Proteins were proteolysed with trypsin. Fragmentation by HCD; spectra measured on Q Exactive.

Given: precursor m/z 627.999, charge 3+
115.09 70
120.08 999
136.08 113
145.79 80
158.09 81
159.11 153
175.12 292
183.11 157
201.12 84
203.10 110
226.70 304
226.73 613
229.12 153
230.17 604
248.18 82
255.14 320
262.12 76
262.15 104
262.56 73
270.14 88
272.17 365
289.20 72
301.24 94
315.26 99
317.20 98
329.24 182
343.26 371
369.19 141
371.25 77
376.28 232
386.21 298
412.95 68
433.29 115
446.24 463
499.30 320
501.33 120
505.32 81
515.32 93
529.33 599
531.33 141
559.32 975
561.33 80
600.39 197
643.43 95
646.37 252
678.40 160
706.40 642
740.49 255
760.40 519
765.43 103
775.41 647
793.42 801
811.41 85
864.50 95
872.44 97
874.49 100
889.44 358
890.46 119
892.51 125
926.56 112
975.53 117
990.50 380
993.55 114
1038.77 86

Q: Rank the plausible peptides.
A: (tmt)-SELFSVTENFLNPR (confidence 0.99)

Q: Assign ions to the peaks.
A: 120.08 is immonium F | 158.09 is y1-NH3 | 175.12 is y1 | 183.11 is int(VT-H2O) | 201.12 is int(VT) | 230.17 is tag ion | 255.14 is y2-NH3 | 262.12 is int(NF) | 272.17 is y2 | 289.20 is a1 | 317.20 is b1 | 369.19 is y3-NH3 | 386.21 is y3 | 446.24 is b2 | 499.30 is y4 | 531.33 is a3 | 559.32 is b3 | 646.37 is y5 | 678.40 is a4 | 706.40 is b4 | 760.40 is y6 | 765.43 is a5 | 775.41 is b5-H2O | 793.42 is b5 | 864.50 is a6 | 874.49 is b6-H2O | 889.44 is y7 | 892.51 is b6 | 975.53 is b7-H2O | 990.50 is y8 | 993.55 is b7

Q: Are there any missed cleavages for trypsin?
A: Zero.

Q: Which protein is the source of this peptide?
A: MATH domain-containing protein (At3g20370, A0A384KW99), residues 227 to 240.